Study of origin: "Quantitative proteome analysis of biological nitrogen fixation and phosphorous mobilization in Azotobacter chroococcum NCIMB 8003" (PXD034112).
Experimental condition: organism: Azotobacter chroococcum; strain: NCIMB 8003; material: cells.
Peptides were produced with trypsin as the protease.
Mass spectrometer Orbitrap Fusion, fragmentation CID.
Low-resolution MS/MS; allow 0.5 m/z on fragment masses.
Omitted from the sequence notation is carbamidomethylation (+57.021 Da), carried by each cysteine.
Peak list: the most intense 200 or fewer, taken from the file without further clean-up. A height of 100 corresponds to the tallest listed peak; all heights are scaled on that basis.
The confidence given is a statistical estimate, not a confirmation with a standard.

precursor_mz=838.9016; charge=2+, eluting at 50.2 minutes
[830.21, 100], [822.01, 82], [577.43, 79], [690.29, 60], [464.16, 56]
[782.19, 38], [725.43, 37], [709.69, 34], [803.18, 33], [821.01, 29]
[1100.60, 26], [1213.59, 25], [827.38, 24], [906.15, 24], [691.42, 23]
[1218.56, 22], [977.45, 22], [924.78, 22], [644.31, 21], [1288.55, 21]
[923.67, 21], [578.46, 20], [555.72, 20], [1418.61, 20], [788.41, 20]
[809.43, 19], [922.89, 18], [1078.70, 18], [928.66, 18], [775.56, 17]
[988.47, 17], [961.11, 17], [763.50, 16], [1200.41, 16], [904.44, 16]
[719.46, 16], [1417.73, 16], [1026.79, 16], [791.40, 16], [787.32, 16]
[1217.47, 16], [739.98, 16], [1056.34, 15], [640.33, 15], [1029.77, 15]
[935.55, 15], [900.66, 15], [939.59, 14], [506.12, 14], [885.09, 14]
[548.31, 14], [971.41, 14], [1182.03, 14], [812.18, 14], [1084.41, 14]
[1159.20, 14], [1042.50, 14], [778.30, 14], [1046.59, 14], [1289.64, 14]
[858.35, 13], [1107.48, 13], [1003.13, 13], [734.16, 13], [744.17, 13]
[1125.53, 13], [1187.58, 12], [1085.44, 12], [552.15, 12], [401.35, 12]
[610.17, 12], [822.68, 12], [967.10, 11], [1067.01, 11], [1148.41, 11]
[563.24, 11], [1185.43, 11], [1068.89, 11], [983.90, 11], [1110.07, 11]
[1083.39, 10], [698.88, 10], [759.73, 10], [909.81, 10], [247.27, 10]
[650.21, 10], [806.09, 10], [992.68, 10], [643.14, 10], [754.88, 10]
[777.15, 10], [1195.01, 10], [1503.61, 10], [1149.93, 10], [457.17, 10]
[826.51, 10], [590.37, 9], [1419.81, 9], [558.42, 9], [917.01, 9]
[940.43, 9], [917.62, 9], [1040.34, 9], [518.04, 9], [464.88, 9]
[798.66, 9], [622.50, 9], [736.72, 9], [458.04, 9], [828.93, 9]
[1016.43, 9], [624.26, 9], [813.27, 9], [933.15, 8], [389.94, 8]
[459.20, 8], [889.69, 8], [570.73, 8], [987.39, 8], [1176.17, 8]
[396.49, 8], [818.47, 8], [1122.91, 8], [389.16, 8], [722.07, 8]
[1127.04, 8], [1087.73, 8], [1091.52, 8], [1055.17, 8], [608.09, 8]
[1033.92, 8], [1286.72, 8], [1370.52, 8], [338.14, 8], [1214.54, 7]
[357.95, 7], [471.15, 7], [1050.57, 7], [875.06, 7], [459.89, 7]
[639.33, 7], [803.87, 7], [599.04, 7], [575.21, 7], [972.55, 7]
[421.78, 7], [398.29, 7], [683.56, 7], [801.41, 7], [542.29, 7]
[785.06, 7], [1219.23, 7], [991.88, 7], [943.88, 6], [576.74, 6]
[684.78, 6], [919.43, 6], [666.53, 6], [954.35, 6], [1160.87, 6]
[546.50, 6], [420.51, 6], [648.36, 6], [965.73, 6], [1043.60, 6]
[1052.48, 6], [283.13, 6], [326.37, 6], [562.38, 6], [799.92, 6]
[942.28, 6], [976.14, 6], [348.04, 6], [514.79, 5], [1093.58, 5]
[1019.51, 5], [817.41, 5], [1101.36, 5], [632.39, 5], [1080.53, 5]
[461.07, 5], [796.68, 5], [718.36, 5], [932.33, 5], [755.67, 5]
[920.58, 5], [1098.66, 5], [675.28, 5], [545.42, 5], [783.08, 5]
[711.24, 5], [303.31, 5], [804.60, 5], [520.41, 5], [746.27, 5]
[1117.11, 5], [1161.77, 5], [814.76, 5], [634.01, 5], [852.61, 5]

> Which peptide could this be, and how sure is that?
* CVEAGNDQLILCER [near certain, 99%]

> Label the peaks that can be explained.
b3 389.16
y3 464.16
y4 577.43
y4 13C 578.46
y5 690.29
y5 13C 691.42
y12++ 709.69
b7 746.27
y6 803.18
precursor-H2O++ 830.21
b9 987.39
y8 1046.59
b10 1100.60
b11 1213.59
b11 13C 1214.54
y10 1217.47
y11 1288.55
y11 13C 1289.64
y12 1417.73